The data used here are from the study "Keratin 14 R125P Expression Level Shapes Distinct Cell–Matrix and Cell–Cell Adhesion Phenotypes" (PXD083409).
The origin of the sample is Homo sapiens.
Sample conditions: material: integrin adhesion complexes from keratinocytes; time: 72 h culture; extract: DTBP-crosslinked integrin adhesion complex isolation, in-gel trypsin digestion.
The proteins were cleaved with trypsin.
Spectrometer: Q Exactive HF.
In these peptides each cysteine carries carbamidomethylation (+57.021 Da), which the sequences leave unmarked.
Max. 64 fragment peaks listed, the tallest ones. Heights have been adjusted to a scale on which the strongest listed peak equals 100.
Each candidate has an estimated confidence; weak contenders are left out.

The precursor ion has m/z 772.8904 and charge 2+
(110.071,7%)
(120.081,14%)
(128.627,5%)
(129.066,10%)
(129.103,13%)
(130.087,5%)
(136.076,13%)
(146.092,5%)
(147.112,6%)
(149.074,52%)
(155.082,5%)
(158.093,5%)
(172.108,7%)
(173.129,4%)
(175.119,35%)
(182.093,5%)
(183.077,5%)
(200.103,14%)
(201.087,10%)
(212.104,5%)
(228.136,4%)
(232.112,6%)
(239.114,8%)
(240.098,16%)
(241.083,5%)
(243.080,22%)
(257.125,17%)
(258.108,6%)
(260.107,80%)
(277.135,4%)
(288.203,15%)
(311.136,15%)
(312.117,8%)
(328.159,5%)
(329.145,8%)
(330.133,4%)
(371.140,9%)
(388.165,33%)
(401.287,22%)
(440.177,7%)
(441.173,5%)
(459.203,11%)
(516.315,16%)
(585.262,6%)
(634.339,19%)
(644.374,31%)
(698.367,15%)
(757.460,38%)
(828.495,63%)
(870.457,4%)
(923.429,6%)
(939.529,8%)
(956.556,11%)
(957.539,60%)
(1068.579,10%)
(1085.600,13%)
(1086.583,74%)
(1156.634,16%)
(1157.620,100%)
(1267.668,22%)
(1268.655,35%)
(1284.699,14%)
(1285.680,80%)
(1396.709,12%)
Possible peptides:
#1 MQQAEQ[+0.9840]ALQDILR (prob. 0.99)
PTMs: deamidation on Q6; Calculated monoisotopic mass: 1543.7664 Da; Bonds covered: 11 of 12; Species: Homo sapiens; Neutral mass: 1543.766 Da; Order taken from the database: M1-Q2
Peak labels: 175.12 y1, 288.20 y2, 401.29 y3, 516.32 y4, 644.37 y5, 757.46 y6, 828.50 y7, 957.54 y8, 1086.58 y9, 1157.62 y10, 1285.68 y11, 260.11 b2, 388.17 b3, 459.20 b4, 158.09 y1-NH3, 939.53 y8-H2O, 1068.58 y9-H2O, 1267.67 y11-H2O, 1268.66 y11-NH3, 634.34 y11-H2O 2+, 1396.71 y12-NH3, 698.37 y12-H2O 2+, 243.08 b2-NH3, 371.14 b3-NH3, 232.11 a2, 172.11 int QA-CO, 183.08 int AE-H2O, 200.10 int QA, 201.09 int AE, 257.13 int QQ, 311.14 int QAE-H2O, 329.15 int QAE, 330.13 int AEQ[+0.9840]